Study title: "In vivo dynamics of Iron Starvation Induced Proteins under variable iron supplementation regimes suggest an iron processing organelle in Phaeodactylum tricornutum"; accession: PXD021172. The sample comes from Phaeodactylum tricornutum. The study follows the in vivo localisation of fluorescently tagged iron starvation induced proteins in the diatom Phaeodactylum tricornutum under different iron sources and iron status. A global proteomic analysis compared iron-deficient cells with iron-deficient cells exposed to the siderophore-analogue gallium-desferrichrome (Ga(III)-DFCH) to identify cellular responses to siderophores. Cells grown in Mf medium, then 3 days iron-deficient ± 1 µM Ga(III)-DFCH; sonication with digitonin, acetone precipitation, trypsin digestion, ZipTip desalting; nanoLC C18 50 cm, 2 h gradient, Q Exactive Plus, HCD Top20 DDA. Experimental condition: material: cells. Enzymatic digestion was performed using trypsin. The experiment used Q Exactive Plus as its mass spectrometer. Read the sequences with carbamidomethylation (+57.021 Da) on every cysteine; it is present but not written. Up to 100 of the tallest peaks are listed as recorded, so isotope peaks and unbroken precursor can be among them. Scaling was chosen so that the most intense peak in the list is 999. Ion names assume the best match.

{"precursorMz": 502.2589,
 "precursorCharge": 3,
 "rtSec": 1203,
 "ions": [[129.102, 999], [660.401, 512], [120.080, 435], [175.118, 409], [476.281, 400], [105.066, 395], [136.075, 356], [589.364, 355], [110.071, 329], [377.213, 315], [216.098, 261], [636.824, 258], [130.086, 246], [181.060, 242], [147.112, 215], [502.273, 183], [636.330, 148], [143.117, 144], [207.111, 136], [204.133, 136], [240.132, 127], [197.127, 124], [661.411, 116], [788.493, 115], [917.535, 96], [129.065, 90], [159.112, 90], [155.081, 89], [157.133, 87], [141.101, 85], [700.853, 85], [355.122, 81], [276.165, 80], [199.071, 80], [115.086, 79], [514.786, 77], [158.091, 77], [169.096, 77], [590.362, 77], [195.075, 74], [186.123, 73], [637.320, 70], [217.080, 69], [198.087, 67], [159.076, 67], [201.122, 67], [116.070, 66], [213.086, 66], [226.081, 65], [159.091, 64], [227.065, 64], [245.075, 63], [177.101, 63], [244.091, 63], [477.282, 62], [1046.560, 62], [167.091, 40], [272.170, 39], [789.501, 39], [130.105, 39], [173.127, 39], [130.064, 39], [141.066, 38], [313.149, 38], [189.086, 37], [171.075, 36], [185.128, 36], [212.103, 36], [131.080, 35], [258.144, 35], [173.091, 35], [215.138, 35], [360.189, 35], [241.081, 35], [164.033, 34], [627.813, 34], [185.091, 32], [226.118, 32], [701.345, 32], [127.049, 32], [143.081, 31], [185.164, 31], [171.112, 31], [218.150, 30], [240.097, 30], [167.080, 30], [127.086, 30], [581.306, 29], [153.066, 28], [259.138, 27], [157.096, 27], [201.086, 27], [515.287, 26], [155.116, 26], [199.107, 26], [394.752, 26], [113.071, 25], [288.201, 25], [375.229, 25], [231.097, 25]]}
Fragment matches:
y6 660.401
y1 175.118
y4 476.281
y5 589.364
y3 377.213
b2 216.098
y11-NH3++ 636.824
y11-H2O++ 636.330
y6 M+1 661.411
y7 788.493
y8 917.535
y12-NH3++ 700.853
y2 276.165
b2-NH3 199.071
y9-H2O++ 514.786
y1-NH3 158.091
y5 M+1 590.362
y11-NH3++ M+1 637.320
b2-H2O 198.087
y4 M+1 477.282
y7 M+1 789.501
y3-NH3 360.189
y10++ 581.306
y2-NH3 259.138
y9-H2O++ M+1 515.287
y7++ 394.752
Top candidate: SQQDEEKALVTTR [confident]
Modified residues: none; Calculated monoisotopic mass: 1503.7529 Da; Share of listed intensity explained: 36%; Bonds covered: 10 of 12; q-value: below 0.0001; Protein: Uncharacterized protein (PHATRDRAFT_36211, B7G0P8); Location: 154-166; Taxon: Phaeodactylum tricornutum; Stretches of unproven order: S1-Q2, D4-E5